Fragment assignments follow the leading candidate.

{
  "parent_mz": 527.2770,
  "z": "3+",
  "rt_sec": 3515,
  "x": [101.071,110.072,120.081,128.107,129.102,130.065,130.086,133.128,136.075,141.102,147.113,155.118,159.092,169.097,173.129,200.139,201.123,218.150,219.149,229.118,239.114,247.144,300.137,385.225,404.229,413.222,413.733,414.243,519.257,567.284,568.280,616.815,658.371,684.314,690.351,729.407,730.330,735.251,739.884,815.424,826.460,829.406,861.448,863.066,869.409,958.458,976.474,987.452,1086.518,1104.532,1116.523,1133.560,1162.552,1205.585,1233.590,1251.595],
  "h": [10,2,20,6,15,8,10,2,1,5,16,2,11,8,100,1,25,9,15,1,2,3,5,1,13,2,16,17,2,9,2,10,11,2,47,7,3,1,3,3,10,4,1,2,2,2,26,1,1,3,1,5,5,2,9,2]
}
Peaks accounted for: 147.113: y1 +K; 218.150: y2 +A; 404.229: y3 +W; 519.257: y4 +D; 1133.560: y9; 567.284: y9^2; 616.815: y10^2 +V; 690.351: y11^2 +F; 739.884: y12^2 +V; 201.123: b2 +TV; 129.102: y1-H2O; 130.086: y1-NH3; 200.139: y2-H2O; 1116.523: y9-NH3; 173.129: a2; 219.149: int. VF-CO; 247.144: int. VF; 120.081: imm F; 159.092: imm W
Candidates:
#1 TVFVSERELDWAK [high]
Modifications: none
Elemental formula: C72H110N18O22
Monoisotopic mass: 1578.8042 Da
Mass error: +3.1 ppm
Intensity explained: 63%
Order not fixed by the main ion series: S5-L9
Likely also present: DIPAMLPAAR (2+), giving 229.118: b2; 414.243: y4; 658.371: y6; 729.407: y7; 826.460: y8

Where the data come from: The sample was taken from Homo sapiens. Sample details: extract: whole proteome; method: triplex SILAC (light/medium/heavy), basic reversed-phase fractionation, Q Exactive; silac mix: light DMSO, medium lenalidomide 1 uM, heavy lenalidomide 10 uM; fraction: 05. Protease used: trypsin. Note that fragmentation was by HCD.